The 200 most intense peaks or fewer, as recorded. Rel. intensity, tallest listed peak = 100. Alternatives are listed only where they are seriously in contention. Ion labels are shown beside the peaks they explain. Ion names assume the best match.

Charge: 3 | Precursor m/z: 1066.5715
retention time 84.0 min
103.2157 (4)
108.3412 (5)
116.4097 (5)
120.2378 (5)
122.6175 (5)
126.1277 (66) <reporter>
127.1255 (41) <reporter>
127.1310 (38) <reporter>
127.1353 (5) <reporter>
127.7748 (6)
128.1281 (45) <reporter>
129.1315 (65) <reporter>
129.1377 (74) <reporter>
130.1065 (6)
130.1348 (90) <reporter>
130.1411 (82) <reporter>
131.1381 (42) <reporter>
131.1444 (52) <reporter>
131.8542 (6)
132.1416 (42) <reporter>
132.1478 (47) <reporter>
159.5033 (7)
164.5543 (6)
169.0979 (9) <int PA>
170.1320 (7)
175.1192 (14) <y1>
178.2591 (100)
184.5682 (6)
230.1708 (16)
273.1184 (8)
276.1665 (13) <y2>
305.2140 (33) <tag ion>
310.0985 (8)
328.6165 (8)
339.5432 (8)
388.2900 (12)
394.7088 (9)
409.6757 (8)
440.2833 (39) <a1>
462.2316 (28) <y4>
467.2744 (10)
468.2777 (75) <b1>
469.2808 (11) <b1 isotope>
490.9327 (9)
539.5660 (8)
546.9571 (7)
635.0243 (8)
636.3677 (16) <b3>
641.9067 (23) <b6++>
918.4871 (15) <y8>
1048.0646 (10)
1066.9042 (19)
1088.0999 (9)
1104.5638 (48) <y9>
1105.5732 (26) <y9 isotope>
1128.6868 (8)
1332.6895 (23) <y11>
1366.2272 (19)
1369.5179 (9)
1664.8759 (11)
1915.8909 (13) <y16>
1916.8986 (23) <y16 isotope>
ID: [TMTpro]-YPALTK[TMTpro]PENQDIDWTLLEGETR
Match confidence: probable
Close rivals: none in contention
Calculated mass: 3196.6901 Da
Mass error: +0.8 ppm
Cleavages seen: 9 of 21
Species: Mus musculus
Measured neutral mass: 3196.693 Da
Residues whose order the peaks leave open: P2-A3, L4-K6, P7-D11, I12-D13, T15-E18, G19-E20

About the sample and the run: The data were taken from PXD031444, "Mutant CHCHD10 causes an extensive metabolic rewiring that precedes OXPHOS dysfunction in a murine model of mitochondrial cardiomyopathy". Sample species: Mus musculus. Sample details: material: heart. Digestion: trypsin. The fragmentation method was HCD, and the measurements were made on Orbitrap Fusion Lumos.